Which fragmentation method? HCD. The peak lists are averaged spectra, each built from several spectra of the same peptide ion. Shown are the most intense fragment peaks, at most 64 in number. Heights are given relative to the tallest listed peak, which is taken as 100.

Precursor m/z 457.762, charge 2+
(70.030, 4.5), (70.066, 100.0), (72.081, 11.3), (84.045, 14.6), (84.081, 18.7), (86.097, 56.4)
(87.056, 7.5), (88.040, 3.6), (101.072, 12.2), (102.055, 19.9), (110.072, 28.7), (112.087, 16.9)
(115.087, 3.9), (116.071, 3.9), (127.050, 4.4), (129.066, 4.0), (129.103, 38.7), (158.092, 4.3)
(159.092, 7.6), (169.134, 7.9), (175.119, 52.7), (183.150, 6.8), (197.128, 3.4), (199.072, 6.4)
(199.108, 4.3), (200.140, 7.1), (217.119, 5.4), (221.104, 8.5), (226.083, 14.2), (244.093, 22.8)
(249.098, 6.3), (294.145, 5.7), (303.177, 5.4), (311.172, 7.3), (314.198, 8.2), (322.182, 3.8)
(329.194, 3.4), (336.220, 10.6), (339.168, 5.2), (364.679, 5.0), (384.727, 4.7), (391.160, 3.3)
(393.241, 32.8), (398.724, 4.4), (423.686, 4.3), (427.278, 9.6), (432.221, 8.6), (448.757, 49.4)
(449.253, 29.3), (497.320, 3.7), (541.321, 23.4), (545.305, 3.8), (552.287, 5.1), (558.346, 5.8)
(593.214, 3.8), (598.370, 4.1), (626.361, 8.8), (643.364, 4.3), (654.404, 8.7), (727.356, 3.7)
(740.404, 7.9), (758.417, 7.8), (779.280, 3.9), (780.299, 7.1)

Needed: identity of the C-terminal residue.
R (arginine).

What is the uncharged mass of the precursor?
913.509 Da, obtained as 2 × (m/z − 1.00728).

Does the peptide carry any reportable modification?
No modifications to list.

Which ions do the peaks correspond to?
84.05 (E-H2O immonium), 86.10 (L/I immonium), 87.06 (N immonium), 102.06 (a1), 112.09 (R-NH3 immonium), 158.09 (y1-NH3), 175.12 (y1), 226.08 (b2-H2O), 244.09 (b2), 314.20 (y2-NH3), 336.22 (y5^2), 339.17 (b3-H2O), 384.73 (y6-NH3^2), 393.24 (y6^2), 427.28 (y3-NH3), 448.76 (parent-H2O^2), 449.25 (parent-NH3^2), 497.32 (internal-INIR), 541.32 (y4-NH3), 558.35 (y4), 654.40 (y5-NH3), 740.40 (b6)

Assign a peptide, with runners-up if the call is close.
ENINIRR
Confidence: almost certain, 99%
Other candidates: nothing close

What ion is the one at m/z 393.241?
m/z 393.241 represents y6^2, namely the last 6 residues (NINIRR), charge 2+.

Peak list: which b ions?
b2 and b6.

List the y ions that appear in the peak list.
y1, y4, y5 and y6.